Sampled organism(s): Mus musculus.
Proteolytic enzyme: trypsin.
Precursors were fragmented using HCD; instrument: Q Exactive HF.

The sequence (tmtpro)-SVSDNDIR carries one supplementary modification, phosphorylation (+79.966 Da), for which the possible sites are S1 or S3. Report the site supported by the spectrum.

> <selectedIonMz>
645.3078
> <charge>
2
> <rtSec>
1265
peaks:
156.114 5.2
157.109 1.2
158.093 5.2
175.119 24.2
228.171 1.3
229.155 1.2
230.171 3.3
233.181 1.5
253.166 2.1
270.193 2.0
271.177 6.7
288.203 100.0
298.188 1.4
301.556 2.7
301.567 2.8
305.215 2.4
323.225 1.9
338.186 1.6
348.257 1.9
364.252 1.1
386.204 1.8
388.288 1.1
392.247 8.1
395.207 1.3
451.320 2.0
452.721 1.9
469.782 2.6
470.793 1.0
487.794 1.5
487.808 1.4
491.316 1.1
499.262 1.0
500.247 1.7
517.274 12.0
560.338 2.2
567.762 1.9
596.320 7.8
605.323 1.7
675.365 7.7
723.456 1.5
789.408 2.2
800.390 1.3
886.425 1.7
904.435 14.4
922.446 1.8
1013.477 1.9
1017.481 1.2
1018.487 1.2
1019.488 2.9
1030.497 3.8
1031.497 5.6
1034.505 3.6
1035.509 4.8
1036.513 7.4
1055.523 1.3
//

The modification lies on S3, hence (tmtpro)-SVS(ph)DNDIR. When tested against b1 at 392.247 and b2 at 491.316, the placement at S3 holds and the placement at S1 does not.

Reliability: 99%
Annotation:
175.119	y1
288.203	y2
517.274	y4
392.247	b1
491.316	b2
157.109	y1-H2O
158.093	y1-NH3
270.193	y2-H2O
271.177	y2-NH3
386.204	y3-NH3
499.262	y4-H2O
500.247	y4-NH3
800.390	y7-H3PO4
560.338	b3-H3PO4
675.365	b4-H3PO4
789.408	b5-H3PO4
904.435	b6-H3PO4
364.252	a1
596.320	precursor-H3PO4 2+
305.215	whole tag